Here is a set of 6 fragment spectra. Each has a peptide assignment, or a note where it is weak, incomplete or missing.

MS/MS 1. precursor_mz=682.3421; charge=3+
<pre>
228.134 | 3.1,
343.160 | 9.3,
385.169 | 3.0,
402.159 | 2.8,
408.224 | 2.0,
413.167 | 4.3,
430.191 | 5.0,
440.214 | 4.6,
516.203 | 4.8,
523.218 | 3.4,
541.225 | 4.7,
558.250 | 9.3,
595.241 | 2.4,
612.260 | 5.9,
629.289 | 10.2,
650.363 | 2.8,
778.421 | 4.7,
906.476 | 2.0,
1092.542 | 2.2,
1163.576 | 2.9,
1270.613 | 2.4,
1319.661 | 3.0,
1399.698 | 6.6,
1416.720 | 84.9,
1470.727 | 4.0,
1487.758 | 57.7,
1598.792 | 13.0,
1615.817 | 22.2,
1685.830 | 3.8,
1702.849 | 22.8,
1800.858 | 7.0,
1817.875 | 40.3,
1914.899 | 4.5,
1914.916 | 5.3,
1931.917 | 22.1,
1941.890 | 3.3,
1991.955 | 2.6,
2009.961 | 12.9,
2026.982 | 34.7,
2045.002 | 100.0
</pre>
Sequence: LNDSQAPK(fo)ADAQQNKFNK
P(correct): 0.90
Chemical formula: C86H137N27O31 | Calculated monoisotopic mass: 2043.9974 Da | Bonds covered: 13 of 17 | Protein's organism: Staphylococcus aureus | Neutral mass: 2044.004 Da | Residues whose order the peaks leave open: D10-A11, N14-K15, F16-K18
Peak identities: b2 (228.134), b3 (343.160), int. DSQA (402.159), y3 (408.224), b4-NH3 (413.167), b4 (430.191), int. PK(fo)AD (440.214), b5-NH3 (541.225), b5 (558.250), b6-NH3 (612.260), b6 (629.289), y5 (650.363), y6 (778.421), y7 (906.476), y9 (1092.542), y10 (1163.576), y11 (1319.661), y12-NH3 (1399.698), y12 (1416.720), y13-NH3 (1470.727), y13 (1487.758), y14-NH3 (1598.792), y14 (1615.817), y15-NH3 (1685.830), y15 (1702.849), y16-NH3 (1800.858), y16 (1817.875), y17-NH3 (1914.899), y17 (1931.917), p (2045.002)

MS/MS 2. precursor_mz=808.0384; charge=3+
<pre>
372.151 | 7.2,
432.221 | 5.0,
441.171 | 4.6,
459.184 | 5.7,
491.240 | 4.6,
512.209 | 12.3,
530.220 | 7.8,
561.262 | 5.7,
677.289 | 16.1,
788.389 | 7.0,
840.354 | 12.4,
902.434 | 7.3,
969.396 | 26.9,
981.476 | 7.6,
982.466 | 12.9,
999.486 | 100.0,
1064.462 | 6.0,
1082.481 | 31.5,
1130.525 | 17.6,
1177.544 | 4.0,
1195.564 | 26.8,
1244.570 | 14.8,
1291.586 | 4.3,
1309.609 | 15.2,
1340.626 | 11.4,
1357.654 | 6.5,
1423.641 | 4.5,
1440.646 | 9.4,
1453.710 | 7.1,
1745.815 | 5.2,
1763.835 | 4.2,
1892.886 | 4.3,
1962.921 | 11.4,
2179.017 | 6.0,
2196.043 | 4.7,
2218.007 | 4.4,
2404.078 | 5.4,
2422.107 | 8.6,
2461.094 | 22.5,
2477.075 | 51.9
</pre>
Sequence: unassigned
Neutral mass: 2421.093 Da

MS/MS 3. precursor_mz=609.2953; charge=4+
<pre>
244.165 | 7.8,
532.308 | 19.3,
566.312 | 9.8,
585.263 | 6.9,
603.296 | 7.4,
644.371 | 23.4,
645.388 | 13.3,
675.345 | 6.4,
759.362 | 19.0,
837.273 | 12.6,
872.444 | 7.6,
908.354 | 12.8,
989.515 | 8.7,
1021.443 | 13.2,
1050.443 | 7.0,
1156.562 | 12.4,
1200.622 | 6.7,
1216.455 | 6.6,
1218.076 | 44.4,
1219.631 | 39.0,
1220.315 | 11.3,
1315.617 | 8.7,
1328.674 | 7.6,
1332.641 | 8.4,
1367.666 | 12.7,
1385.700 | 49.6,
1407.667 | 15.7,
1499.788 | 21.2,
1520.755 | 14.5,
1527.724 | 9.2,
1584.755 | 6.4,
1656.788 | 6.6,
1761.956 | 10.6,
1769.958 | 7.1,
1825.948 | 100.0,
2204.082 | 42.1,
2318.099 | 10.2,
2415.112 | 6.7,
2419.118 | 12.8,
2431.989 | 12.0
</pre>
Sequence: DDPSQSANVLGEAQKLNDSQAPK and a sodium ion in place of a proton (+21.982 Da), position not fixed by the fragments
P(correct): 0.40
Neutral mass: 2433.152 Da
Peak identities: y2 (244.165), y7 (759.362), y8 (872.444), y12-H2O (1332.641), y13 (1407.667), y14 (1520.755), y21 (2204.082)

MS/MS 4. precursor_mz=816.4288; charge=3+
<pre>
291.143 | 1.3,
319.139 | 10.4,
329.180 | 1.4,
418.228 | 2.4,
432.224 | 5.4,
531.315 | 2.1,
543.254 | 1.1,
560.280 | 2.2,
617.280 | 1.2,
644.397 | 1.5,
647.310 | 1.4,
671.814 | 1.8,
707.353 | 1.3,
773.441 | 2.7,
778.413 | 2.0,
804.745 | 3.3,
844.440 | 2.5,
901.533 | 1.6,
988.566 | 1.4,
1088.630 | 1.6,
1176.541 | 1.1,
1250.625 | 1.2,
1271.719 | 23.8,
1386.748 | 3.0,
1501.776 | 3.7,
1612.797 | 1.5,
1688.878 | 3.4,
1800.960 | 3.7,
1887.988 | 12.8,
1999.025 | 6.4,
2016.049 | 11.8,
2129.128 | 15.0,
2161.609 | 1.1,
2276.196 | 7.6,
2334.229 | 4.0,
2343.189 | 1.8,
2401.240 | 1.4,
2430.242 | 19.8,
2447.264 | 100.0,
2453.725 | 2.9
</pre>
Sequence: NGFIQSLK(cm)DDPSVSKEILAEAK
P(correct): 0.75
Neutral mass: 2446.265 Da
Peak identities: a3 (291.143), b3 (319.139), y3-H2O (329.180), y4 (418.228), b4 (432.224), y5 (531.315), b5-NH3 (543.254), b5 (560.280), y6 (644.397), b6 (647.310), b12-H2O^2+ (671.814), y7 (773.441), y21^3+ (778.413), y15^2+ (844.440), y8 (901.533), y9 (988.566), b10 (1176.541), y12 (1271.719), y13 (1386.748), y14 (1501.776), y16 (1800.960), y17 (1887.988), y18-NH3 (1999.025), y18 (2016.049), y19 (2129.128), y20 (2276.196), p (2447.264)

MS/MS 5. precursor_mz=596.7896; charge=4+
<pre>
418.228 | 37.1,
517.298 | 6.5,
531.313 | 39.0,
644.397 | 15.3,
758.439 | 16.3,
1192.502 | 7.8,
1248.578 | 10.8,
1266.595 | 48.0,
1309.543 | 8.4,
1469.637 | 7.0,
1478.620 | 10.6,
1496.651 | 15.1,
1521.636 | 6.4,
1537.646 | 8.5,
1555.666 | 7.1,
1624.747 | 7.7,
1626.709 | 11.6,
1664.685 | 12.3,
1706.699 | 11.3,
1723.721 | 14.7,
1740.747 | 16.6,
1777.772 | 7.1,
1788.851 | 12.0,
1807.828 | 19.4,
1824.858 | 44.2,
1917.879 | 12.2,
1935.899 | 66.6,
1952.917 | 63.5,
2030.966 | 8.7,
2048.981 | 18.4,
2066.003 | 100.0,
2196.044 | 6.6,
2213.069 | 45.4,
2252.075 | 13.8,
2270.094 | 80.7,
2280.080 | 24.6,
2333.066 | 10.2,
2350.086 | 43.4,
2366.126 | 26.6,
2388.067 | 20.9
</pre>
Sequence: NGFIQSLKDDPSQSANLLAEAK and a calcium ion in place of two protons (+37.947 Da), position not fixed by the fragments
P(correct): 0.90
Protein's organism: Staphylococcus aureus | Neutral mass: 2383.129 Da
Peak identities: y4 (418.228), y5 (531.313), y6 (644.397), y7 (758.439), y14 (1496.651), b14-H2O (1537.646), b14 (1555.666), y15 (1624.747), b15 (1626.709), b16-NH3 (1723.721), b16 (1740.747), y17-NH3 (1807.828), y17 (1824.858), y18-NH3 (1935.899), y18 (1952.917), y19-NH3 (2048.981), y19 (2066.003), y20-NH3 (2196.044), y20 (2213.069), y21-H2O (2252.075), y21 (2270.094)

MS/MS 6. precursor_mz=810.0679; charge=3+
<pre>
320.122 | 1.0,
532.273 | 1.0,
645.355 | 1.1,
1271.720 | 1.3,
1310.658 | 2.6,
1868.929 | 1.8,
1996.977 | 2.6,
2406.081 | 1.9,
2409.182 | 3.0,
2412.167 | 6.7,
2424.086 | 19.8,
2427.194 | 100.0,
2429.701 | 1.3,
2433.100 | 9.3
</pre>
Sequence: NGFIQSLKDDPS(-h2o)QSANVLGEAQK
P(correct): 0.15
Lower-ranked matches: NGFIQSLKDDPSQS(-h2o)ANVLGEAQK 0.15
The site of the modification is ambiguous.
Neutral mass: 2427.182 Da
Peak identities (best match): y5 (532.273), y6 (645.355), y13 (1310.658), y18 (1868.929), y19 (1996.977)

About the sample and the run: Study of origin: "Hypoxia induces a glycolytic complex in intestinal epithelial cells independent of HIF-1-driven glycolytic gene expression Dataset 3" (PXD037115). organism=Homo sapiens. The peptides result from digestion with trypsin. Which instrument? Q Exactive. Charge deconvolution was applied to those fragments whose charge was readable.